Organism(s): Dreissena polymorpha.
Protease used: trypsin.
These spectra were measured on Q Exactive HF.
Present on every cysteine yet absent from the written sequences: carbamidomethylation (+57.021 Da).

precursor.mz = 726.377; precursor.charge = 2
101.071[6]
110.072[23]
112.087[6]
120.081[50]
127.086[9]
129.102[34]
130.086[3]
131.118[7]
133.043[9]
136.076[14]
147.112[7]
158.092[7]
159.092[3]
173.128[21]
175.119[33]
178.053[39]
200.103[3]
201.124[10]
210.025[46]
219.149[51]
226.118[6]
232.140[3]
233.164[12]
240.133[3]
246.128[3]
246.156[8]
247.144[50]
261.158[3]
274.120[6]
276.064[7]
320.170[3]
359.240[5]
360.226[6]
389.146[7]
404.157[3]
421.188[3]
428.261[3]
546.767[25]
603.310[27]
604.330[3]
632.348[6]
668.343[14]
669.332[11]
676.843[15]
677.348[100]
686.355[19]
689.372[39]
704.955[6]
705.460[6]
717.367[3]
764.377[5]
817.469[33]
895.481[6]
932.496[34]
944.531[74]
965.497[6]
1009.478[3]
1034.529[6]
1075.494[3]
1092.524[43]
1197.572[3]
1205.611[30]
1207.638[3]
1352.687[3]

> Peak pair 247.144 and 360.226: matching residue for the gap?
With a residue mass of 113.084, leucine or isoleucine (L/I) matches the gap of 113.082.

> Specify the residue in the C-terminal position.
It is arginine (R).

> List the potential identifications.
VFLCDKGSWIAR 99%

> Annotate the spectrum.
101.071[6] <?>
110.072[23] <?>
112.087[6] <Imm-R-NH3>
120.081[50] <Imm-F>
127.086[9] <?>
129.102[34] <?>
130.086[3] <?>
131.118[7] <?>
133.043[9] <Imm-C(cam)>
136.076[14] <?>
147.112[7] <?>
158.092[7] <y1-NH3>
159.092[3] <Imm-W>
173.128[21] <?>
175.119[33] <y1>
178.053[39] <?>
200.103[3] <?>
201.124[10] <?>
210.025[46] <?>
219.149[51] <a2>
226.118[6] <?>
232.140[3] <?>
233.164[12] <internal FL-CO>
240.133[3] <?>
246.128[3] <internal LC-CO>
246.156[8] <y2>
247.144[50] <b2>
261.158[3] <internal FL>
274.120[6] <internal LC>
276.064[7] <internal CD>
320.170[3] <?>
359.240[5] <y3>
360.226[6] <b3>
389.146[7] <?>
404.157[3] <internal CDK>
421.188[3] <internal FLC>
428.261[3] <?>
546.767[25] <y9 2+>
603.310[27] <y10 2+>
604.330[3] <?>
632.348[6] <y5>
668.343[14] <?>
669.332[11] <?>
676.843[15] <y11 2+>
677.348[100] <?>
686.355[19] <?>
689.372[39] <y6>
704.955[6] <?>
705.460[6] <?>
717.367[3] <prec-H2O 2+>
764.377[5] <?>
817.469[33] <y7>
895.481[6] <?>
932.496[34] <y8>
944.531[74] <?>
965.497[6] <?>
1009.478[3] <?>
1034.529[6] <?>
1075.494[3] <b9-H2O>
1092.524[43] <y9>
1197.572[3] <?>
1205.611[30] <y10>
1207.638[3] <?>
1352.687[3] <y11>